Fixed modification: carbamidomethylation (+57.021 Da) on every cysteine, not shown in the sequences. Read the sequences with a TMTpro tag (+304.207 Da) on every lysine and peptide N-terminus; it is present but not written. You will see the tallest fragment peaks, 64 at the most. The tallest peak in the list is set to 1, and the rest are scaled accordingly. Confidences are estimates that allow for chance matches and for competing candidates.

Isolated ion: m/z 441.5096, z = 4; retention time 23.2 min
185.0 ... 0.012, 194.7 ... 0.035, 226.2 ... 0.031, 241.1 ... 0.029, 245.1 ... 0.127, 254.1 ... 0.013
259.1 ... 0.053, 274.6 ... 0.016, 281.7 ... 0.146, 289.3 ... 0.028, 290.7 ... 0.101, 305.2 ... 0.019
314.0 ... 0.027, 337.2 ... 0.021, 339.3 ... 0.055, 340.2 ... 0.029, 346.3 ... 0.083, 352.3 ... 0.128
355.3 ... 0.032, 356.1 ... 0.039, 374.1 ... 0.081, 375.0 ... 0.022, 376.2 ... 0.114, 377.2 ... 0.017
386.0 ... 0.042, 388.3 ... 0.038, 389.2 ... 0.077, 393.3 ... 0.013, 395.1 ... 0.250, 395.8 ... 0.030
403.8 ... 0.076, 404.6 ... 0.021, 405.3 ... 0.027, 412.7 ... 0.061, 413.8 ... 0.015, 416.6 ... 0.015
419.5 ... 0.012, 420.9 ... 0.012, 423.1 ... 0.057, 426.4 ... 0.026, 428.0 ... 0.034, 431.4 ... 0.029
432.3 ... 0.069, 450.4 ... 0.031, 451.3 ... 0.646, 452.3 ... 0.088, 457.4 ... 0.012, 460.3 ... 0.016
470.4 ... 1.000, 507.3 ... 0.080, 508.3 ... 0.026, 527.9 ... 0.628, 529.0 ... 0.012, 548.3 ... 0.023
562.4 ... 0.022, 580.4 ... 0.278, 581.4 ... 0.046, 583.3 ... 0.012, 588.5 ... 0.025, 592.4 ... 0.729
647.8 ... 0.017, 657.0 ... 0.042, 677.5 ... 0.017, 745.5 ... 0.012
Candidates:
#1 AMKDEEK, 0.99
Error: -1.3 ppm | Share of listed intensity explained: 65%
Peak identities: 290.7 y2++, 376.2 b1+, 377.2 b1+ 13C, 412.7 y4++, 451.3 y1+, 452.3 y1+ 13C, 470.4 b3++, 507.3 b2+, 508.3 b2+ 13C, 527.9 b4++, 562.4 y2-H2O+, 580.4 y2+, 581.4 y2+ 13C, 592.4 b5++, 657.0 b6++

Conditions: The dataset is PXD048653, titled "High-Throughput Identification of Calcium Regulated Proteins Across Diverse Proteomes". The material is from Homo sapiens. The sample: strain: HEK293T; material: cell lysate, soluble fraction after heating; treatment: thermal gradient 42-62 °C (PISA); fraction: 3. Peptides were generated by digestion with trypsin. Precursors were fragmented using CID; instrument: Orbitrap Eclipse. MS2 resolution: low (0.5 m/z tolerance).